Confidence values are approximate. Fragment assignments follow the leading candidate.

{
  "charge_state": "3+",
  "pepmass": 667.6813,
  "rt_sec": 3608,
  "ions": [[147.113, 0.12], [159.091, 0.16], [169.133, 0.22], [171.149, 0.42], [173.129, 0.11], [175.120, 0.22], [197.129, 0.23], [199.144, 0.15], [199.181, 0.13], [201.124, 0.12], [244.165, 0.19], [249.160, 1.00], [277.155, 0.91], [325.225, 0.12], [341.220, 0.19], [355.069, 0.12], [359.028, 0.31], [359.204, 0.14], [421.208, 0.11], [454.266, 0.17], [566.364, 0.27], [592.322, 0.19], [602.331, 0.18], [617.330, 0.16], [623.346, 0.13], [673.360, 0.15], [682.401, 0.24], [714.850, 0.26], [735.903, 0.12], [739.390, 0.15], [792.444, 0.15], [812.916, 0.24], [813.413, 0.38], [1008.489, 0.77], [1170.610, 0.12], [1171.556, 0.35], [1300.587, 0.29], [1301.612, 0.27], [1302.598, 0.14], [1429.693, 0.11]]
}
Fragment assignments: y1+ (175.120), a2+ (249.160), b2+ (277.155), y5+ (592.322), y6+ (739.390), y13++ (813.413), y11+ (1429.693)
Assignment: LYVPVK[+58.0055]EYPDFNFVGR
Estimated confidence: 35%
Measured neutral mass: 2000.022 Da

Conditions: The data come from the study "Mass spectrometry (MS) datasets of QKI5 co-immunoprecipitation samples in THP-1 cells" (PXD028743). Origin (species): Homo sapiens. Sample conditions: strain: THP-1; material: nuclear lysate; treatment: anti-QKI5 immunoprecipitation. Protein digestion was performed with trypsin. Spectra were recorded on Q Exactive using HCD fragmentation.